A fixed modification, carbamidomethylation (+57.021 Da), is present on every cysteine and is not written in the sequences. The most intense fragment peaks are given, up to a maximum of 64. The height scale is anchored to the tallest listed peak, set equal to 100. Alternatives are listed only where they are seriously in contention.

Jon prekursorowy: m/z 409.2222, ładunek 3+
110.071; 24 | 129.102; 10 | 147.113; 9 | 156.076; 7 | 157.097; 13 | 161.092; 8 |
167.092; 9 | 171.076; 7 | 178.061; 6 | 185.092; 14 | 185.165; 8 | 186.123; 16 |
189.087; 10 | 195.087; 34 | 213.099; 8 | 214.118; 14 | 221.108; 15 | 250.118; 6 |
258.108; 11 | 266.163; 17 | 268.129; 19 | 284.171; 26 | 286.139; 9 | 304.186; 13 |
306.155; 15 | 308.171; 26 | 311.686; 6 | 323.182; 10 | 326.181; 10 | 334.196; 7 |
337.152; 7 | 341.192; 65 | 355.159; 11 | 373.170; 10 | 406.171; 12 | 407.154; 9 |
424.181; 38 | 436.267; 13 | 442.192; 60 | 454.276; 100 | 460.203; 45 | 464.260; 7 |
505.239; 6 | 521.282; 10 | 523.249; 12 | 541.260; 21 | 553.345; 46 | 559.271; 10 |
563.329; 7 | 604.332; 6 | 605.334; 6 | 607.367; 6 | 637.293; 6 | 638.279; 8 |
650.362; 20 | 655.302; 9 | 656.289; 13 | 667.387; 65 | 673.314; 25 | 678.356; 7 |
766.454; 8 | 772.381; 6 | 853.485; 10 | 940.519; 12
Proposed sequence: PSTSSVNVLGHK (99%)
Modifications: none | Share of listed intensity explained: 76% | Cleavages seen: 10 of 11 | From protein: A-kinase anchor protein 11 (AKAP11, Q9UKA4) | Position in protein: 248-259 | Organism: Homo sapiens | Stretches of unproven order: P1-S2
Fragment annotation: {"y4": 454.276, "y6": 667.387, "y3": 341.192, "b5-H2O": 442.192, "y5": 553.345, "b5": 460.203, "int. GH": 195.087, "y2": 284.171, "int. LGH": 308.171, "b7": 673.314, "immonium H": 110.071, "b6-H2O": 541.260, "y6-NH3": 650.362, "b3-H2O": 268.129, "int. VN-CO": 186.123, "int. VN": 214.118, "b2": 185.092, "b7-NH3": 656.289, "a2": 157.097, "y4-H2O": 436.267, "y9": 940.519, "b4-H2O": 355.159, "y8": 853.485, "int. ST": 189.087, "b6": 559.271, "y10++": 521.282, "y1-H2O": 129.102, "y3-H2O": 323.182, "b4": 373.170, "b7-H2O": 655.302, "int. GH-CO": 167.092, "y1": 147.113, "b3": 286.139, "int. ST-CO": 161.092, "y7": 766.454, "int. ST-H2O": 171.076, "y6++": 334.196, "b8": 772.381}

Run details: Organism(s): Homo sapiens. The digest was prepared with trypsin. Method used for fragmentation: HCD.